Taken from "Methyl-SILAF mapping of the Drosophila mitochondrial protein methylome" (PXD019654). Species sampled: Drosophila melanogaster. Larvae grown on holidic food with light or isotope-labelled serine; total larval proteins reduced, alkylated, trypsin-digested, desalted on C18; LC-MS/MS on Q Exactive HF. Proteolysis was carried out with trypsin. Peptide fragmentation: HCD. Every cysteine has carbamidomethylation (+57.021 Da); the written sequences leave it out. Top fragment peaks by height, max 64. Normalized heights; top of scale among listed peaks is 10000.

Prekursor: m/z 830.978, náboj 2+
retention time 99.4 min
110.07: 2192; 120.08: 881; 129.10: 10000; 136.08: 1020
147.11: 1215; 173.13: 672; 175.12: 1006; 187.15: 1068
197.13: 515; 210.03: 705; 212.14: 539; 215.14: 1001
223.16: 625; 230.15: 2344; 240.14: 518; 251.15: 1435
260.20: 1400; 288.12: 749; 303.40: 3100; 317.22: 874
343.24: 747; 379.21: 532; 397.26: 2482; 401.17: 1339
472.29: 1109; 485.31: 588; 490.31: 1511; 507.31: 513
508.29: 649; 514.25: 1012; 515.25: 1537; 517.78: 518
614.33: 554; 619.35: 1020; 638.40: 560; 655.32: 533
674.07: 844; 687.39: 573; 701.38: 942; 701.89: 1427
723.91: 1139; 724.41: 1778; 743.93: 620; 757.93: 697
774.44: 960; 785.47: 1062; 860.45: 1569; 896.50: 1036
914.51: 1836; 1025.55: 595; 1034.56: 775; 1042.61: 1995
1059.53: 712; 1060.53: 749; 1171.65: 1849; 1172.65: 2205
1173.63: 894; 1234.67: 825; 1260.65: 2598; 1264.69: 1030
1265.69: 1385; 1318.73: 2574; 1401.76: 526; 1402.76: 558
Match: ITKFEKEFLQHIK 0.99
Modified residues: none
Molecular formula: C79H125N19O20
Matched intensity: 62%
Bonds covered: 11 of 12
Taxon: Drosophila melanogaster
Observed mass: 1659.941 Da
Order not fixed by the main ion series: L9-Q10
Annotation:
110.07: 2192 "immonium H"; 120.08: 881 "immonium F"; 129.10: 10000 "y1-18"; 136.08: 1020 "none"
147.11: 1215 "y1"; 173.13: 672 "none"; 175.12: 1006 "none"; 187.15: 1068 "a2"
197.13: 515 "b2-18"; 210.03: 705 "none"; 212.14: 539 "none"; 215.14: 1001 "b2"
223.16: 625 "none"; 230.15: 2344 "none"; 240.14: 518 "none"; 251.15: 1435 "none"
260.20: 1400 "y2"; 288.12: 749 "none"; 303.40: 3100 "none"; 317.22: 874 "none"
343.24: 747 "b3"; 379.21: 532 "LQH internal"; 397.26: 2482 "y3"; 401.17: 1339 "none"
472.29: 1109 "b4-18"; 485.31: 588 "none"; 490.31: 1511 "b4"; 507.31: 513 "y4-18"
508.29: 649 "y4-17"; 514.25: 1012 "none"; 515.25: 1537 "none"; 517.78: 518 "none"
614.33: 554 "none"; 619.35: 1020 "b5"; 638.40: 560 "y5"; 655.32: 533 "none"
674.07: 844 "none"; 687.39: 573 "none"; 701.38: 942 "b11^2"; 701.89: 1427 "b11^2 iso1"
723.91: 1139 "y11^2"; 724.41: 1778 "y11^2 iso1"; 743.93: 620 "none"; 757.93: 697 "b12^2"
774.44: 960 "y12^2"; 785.47: 1062 "y6"; 860.45: 1569 "none"; 896.50: 1036 "y7-18"
914.51: 1836 "y7"; 1025.55: 595 "none"; 1034.56: 775 "none"; 1042.61: 1995 "y8"
1059.53: 712 "none"; 1060.53: 749 "none"; 1171.65: 1849 "y9"; 1172.65: 2205 "y9 iso1"
1173.63: 894 "none"; 1234.67: 825 "none"; 1260.65: 2598 "none"; 1264.69: 1030 "b10"
1265.69: 1385 "b10 iso1"; 1318.73: 2574 "y10"; 1401.76: 526 "b11"; 1402.76: 558 "b11 iso1"